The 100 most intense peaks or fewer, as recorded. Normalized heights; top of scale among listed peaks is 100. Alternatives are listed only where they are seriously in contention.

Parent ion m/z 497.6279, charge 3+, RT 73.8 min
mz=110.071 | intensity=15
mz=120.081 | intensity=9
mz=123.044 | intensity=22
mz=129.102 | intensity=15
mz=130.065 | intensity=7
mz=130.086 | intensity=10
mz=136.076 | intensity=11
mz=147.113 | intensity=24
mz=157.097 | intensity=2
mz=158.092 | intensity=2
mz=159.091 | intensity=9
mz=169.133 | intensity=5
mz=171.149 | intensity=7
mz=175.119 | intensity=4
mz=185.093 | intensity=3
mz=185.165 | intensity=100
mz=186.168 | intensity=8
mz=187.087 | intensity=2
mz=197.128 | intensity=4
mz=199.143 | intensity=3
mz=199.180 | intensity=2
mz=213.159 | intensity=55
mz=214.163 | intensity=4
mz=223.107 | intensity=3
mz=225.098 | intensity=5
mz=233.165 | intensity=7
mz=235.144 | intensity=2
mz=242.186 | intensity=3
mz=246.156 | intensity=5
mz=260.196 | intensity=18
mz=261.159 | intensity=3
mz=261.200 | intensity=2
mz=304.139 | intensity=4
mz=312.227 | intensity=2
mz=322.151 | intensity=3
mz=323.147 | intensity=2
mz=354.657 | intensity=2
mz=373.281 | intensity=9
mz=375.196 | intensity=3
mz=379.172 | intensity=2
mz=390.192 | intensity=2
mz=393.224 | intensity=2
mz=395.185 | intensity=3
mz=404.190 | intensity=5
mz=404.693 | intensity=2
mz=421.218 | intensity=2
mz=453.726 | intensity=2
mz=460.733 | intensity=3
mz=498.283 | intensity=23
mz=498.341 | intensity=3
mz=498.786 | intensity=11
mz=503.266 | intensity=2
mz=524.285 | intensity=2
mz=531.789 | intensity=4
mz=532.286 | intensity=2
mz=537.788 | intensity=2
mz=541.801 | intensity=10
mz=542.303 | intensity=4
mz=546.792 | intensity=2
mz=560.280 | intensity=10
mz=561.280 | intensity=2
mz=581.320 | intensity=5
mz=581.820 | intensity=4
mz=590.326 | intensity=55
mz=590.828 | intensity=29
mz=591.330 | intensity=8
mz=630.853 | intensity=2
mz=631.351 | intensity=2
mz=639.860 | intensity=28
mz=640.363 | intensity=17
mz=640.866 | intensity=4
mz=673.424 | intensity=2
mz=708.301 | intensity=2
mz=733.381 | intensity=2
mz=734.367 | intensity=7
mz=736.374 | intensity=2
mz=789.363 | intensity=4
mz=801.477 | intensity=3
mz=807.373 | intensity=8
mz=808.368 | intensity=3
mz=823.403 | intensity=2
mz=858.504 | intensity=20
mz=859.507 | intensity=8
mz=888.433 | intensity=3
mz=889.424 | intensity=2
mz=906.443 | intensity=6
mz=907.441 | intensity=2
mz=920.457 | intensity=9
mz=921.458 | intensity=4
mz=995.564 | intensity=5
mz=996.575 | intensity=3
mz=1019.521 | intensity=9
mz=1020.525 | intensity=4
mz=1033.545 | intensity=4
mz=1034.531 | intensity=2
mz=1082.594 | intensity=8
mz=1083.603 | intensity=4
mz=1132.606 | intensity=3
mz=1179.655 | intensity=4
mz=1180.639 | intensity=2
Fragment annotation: 147.113 = y1; 260.196 = y2; 373.281 = y3; 673.424 = y6; 801.477 = y7; 858.504 = y8; 995.564 = y9; 1082.594 = y10; 541.801 = y10(2+); 1179.655 = y11; 590.326 = y11(2+); 639.860 = y12(2+); 213.159 = b2; 312.227 = b3; 1019.521 = b10; 129.102 = y1-H2O; 130.086 = y1-NH3; 242.186 = y2-H2O; 581.320 = y11-H2O(2+); 630.853 = y12-H2O(2+); 185.165 = a2; 157.097 = PS-CO internal; 169.133 = VP-CO internal; 171.149 = VV-CO internal; 185.093 = PS internal; 197.128 = VP internal; 199.143 = VV internal; 225.098 = SH internal; 304.139 = PSH-H2O internal; 322.151 = PSH internal; 323.147 = HGQ internal; 379.172 = PSHG internal; 421.218 = VPSH internal; 110.071 = immonium H; 186.168 = a2 isotope; 214.163 = b2 isotope; 261.200 = y2 isotope; 542.303 = y10(2+) isotope; 581.820 = y11-H2O(2+) isotope; 590.828 = y11(2+) isotope; 591.330 = y11(2+) 2nd isotope; 631.351 = y12-H2O(2+) isotope; 640.363 = y12(2+) isotope; 640.866 = y12(2+) 2nd isotope; 859.507 = y8 isotope; 996.575 = y9 isotope; 1020.525 = b10 isotope; 1083.603 = y10 isotope
Assignment: LVVPSHGQNSVLLK (0.99)
Formula: C67H115N19O19
Mass error: +0.1 ppm
Matched intensity: 69%
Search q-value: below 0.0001
Observed mass: 1489.862 Da
Residues whose order the peaks leave open: L1-V2, N9-S10

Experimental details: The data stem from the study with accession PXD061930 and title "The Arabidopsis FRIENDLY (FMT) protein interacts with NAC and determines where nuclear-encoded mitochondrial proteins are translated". Organism: Arabidopsis thaliana. The sample: material: seedlings; time: 8 days growth, 6 h biotin labelling; medium: liquid medium; extract: streptavidin-purified biotinylated proteins, on-bead trypsin digest. Digestion enzyme: trypsin. Instrument: Q Exactive Plus.